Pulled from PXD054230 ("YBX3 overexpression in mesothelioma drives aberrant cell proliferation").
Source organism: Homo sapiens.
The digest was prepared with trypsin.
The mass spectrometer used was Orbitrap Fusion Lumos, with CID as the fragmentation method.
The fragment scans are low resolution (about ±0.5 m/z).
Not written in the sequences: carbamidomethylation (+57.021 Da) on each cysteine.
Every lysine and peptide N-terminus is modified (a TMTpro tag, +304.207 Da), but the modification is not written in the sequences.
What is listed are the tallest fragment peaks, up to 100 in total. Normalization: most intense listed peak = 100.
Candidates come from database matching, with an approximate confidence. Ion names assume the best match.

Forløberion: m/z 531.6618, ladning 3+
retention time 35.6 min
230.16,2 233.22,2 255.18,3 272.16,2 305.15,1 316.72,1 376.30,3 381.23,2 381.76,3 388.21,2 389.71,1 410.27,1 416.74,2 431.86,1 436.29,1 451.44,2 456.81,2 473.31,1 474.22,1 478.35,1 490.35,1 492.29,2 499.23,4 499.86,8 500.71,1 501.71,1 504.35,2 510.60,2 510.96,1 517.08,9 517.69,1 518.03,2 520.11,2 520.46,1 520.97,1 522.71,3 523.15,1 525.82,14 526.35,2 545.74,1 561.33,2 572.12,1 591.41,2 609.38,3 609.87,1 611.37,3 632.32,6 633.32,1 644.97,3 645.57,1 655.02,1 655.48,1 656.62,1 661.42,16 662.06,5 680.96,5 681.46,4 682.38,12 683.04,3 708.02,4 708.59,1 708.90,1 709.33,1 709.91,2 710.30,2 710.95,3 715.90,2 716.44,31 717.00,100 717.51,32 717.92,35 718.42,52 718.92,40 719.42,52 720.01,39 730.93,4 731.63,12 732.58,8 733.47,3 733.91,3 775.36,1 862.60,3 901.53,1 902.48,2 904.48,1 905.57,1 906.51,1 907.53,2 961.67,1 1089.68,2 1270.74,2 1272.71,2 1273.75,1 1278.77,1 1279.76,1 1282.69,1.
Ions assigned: 661.42 [b8(2+)] | 525.82 [precursor-H2O(3+)] | 731.63 [b5] | 517.08 [y7(2+)] | 632.32 [b4] | 862.60 [y5] | 255.18 [y2-NH3] | 609.38 [y9(2+)] | 376.30 [b1] | 416.74 [b6(2+)] | 709.91 [b9(2+)] | 272.16 [y2] | 561.33 [b3] | 504.35 [b2] | 633.32 [b4 iso1]
Possible identities:
  AQGAVTGKPR (90%)
Mods: only the fixed ones | Elemental formula: C57[13C]14H123N17[15N]4O19 | Theoretical neutral mass: 1591.9655 Da | Error: -1.2 ppm | Matched intensity: 13% | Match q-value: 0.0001 | Source protein: DNA repair protein XRCC1 (XRCC1, P18887) | Position in protein: 291-300 | Species: Homo sapiens | Residues the ladder does not order: G7-K8